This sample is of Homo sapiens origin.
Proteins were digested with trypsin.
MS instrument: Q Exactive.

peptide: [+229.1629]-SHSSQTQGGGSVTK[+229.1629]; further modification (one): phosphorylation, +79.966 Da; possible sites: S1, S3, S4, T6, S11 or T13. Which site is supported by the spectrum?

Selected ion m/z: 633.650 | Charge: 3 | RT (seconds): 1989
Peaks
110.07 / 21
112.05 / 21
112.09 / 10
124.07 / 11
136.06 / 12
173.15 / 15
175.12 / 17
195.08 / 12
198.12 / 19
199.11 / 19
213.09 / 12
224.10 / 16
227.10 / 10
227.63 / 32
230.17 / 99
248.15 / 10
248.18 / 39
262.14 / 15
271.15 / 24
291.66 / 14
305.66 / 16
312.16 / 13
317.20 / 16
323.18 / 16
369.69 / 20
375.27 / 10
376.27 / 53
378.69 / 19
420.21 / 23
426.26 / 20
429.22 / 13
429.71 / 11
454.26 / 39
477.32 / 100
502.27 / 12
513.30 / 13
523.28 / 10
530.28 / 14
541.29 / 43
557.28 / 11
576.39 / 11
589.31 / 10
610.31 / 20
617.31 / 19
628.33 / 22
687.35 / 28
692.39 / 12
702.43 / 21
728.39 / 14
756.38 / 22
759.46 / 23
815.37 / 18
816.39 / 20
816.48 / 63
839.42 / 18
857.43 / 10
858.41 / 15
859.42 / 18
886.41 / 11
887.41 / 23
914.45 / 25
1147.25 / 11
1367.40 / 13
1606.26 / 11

The site is S11, that is, [+229.1629]-SHSSQTQGGGS[+79.9663]VTK[+229.1629]. Localization to S11 is in line with y2+ at 477.32 and y3+ at 576.39; localization to T13 is not. Judged by b6++ at 429.22, b6+ at 857.43 and y7+ at 914.45, the fit is to S11 and not to T6. The ion evidence from b4+ at 628.33, b5+ at 756.38 and y7+ at 914.45 matches a modified S11 and not a modification on S4.

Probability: 99%
Peak identities: 376.27 [y1+], 477.32 [y2+], 576.39 [y3+], 914.45 [y7+], 317.20 [b1+], 454.26 [b2+], 227.63 [b2++], 541.29 [b3+], 271.15 [b3++], 628.33 [b4+], 756.38 [b5+], 378.69 [b5++], 857.43 [b6+], 429.22 [b6++], 702.43 [y5-H3PO4+], 759.46 [y6-H3PO4+], 816.48 [y7-H3PO4+], 523.28 [b3-H2O+], 262.14 [b3-H2O++], 610.31 [b4-H2O+], 305.66 [b4-H2O++], 369.69 [b5-H2O++], 839.42 [b6-H2O+], 420.21 [b6-H2O++], 426.26 [a2+], 513.30 [a3+], 728.39 [a5+], 110.07 [immonium H], 230.17 [intact tag]